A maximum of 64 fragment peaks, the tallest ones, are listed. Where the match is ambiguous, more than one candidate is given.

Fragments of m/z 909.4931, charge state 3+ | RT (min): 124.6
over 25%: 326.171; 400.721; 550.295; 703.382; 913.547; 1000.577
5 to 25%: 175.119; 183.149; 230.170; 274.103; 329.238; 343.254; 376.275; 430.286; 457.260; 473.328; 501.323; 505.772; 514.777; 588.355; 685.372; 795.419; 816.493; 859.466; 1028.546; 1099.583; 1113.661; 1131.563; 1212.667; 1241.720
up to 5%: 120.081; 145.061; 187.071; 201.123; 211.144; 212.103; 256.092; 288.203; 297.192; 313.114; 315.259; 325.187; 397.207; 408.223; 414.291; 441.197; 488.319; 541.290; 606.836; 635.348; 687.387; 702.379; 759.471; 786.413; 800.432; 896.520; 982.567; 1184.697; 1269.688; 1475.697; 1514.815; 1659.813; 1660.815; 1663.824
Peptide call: [TMT6plex]-VTASDPLDALGSEGALSPGGLTSLLR
Reliability: 99%
PTMs: a TMT 6/10/11-plex tag on the N-terminus
Monoisotopic mass: 2725.4701 Da
Precursor mass error: -4.6 ppm
Intensity explained: 72%
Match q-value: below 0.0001
Stretches of unproven order: L7-D8, S12-E13, G20-T22, S23-L24
Assigned peaks: internal GS at 145.061, y1 at 175.119, internal PL-CO at 183.149, internal DA at 187.071, internal LS at 201.123, internal PL at 211.144, internal PGG at 212.103, intact tag at 230.170, internal ASD-H2O at 256.092, internal ASD at 274.103, y2 at 288.203, internal PGGL at 325.187, internal DPL at 326.171, b1 at 329.238, internal PLDA at 397.207, b2 at 430.286, internal DPLD at 441.197, a3 at 473.328, y4 at 488.319, b3 at 501.323, b4 at 588.355, b5-H2O at 685.372, b5 at 703.382, y7 at 759.471, b6 at 800.432, y8 at 816.493, y9-NH3 at 896.520, y9 at 913.547, y10-H2O at 982.567, y10 at 1000.577, b8 at 1028.546, b9 at 1099.583, y11 at 1113.661, y12 at 1184.697, b10 at 1212.667, y13 at 1241.720, b11 at 1269.688, y16 at 1514.815

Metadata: This sample is of Equus caballus origin. Snap-frozen gluteus medius lysed in RIPA with protease inhibitors, FASP trypsin digestion, TMT11 labelling, fractionation, 125 min PepMap RSLC nanoLC, Q Exactive HF-X, top-20 HCD (120k MS1, 45k MS2). Recorded for this sample: strain: Thoroughbred; material: gluteus medius muscle; mixed groups: 5 RER-susceptible and 5 control horses in one TMT11 multiplex. The digesting enzyme was trypsin.